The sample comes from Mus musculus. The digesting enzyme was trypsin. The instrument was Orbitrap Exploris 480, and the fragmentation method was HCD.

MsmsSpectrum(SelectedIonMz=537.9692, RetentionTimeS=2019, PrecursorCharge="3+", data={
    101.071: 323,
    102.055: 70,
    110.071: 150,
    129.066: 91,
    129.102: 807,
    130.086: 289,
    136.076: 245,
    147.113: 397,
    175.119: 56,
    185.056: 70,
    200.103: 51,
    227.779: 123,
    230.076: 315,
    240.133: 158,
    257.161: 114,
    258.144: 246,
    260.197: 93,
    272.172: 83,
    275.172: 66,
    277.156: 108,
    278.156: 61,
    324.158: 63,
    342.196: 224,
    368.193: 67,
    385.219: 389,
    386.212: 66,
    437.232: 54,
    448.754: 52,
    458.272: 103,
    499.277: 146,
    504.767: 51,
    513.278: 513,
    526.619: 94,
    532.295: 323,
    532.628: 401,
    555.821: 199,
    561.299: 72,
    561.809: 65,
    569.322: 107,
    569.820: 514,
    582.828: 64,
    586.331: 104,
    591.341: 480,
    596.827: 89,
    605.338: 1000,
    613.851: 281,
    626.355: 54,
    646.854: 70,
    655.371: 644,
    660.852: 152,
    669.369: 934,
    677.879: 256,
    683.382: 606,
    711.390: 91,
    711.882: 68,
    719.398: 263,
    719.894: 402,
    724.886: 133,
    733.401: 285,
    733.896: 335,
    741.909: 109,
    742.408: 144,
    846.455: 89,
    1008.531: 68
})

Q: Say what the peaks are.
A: 101.071 [immonium Q]; 102.055 [immonium E]; 129.102 [y1-H2O]; 130.086 [y1-NH3]; 147.113 [y1]; 200.103 [internal AQ]; 257.161 [y2-H2O]; 258.144 [y2-NH3]; 275.172 [y2]; 368.193 [b3-NH3]; 385.219 [b3]; 448.754 [b7(2+)]; 504.767 [b8-NH3(2+)]; 513.278 [b4]; 532.295 [precursor-NH3(3+)]; 532.628 [precursor-NH3(3+) iso1]; 569.820 [b9(2+)]; 596.827 [b10-NH3(2+)]; 605.338 [b10(2+)]; 660.852 [b11-NH3(2+)]; 669.369 [b11(2+)]; 719.398 [y12-H2O(2+)]; 719.894 [y12-H2O(2+) iso1]; 724.886 [b12-NH3(2+)]; 733.401 [b12(2+)]; 1008.531 [b8-NH3]

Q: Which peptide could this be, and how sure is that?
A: RIDQLNRELAQQK, probability 99%

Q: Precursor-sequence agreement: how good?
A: From the calculated m/z, 537.9690, an error of +0.3 ppm follows.

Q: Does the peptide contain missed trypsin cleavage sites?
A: 2, namely after R1 and R7.

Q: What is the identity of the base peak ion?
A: m/z 605.338 is labelled b10(2+), which refers to the first 10 residues (RIDQLNRELA), charge 2+.

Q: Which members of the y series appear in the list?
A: y1 and y2.